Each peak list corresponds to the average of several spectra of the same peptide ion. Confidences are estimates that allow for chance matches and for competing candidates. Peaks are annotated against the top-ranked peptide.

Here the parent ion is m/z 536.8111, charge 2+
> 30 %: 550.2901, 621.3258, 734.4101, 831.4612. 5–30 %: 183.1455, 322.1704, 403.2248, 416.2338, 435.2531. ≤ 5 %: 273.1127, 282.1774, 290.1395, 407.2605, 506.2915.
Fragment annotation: 290.1395 is y2 +DR, 403.2248 is y3 +L, 550.2901 is y4 +F, 621.3258 is y5 +A, 734.4101 is y6 +I, 831.4612 is y7 +P, 416.2338 is y7^2+, 273.1127 is y2-NH3, 322.1704 is b3-NH3, 435.2531 is b4-NH3, 506.2915 is b5-NH3, 282.1774 is int(PIA)
Putative peptide: QIPIAFLDR
Posterior probability: 99%
Modifications: none
Formula: C50H81N13O13
Matched intensity: 97%
Bond coverage: 6 of 8

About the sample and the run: organism=Zea mays. Fragmentation method: CID.